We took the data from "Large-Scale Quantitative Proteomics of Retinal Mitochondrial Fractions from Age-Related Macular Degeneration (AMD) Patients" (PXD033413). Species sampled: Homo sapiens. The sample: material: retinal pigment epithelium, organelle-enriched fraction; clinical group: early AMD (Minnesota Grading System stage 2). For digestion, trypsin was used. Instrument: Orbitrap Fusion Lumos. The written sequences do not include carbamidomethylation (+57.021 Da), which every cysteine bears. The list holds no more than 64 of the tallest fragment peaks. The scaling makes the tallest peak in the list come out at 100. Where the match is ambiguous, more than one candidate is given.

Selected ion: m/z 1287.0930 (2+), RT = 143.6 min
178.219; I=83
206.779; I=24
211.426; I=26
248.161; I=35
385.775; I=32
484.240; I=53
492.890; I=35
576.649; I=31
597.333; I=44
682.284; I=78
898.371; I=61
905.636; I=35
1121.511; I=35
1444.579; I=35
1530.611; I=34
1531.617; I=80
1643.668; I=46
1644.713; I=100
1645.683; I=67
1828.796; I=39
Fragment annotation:
248.161	y(2)
682.284	y(6)
898.371	y(8)
1530.611	y(14)
1643.668	y(15)
484.240	internal PDSLA
Hits: {"YGLPDSLAILSEMGEVTDGMMDTK": "60%"}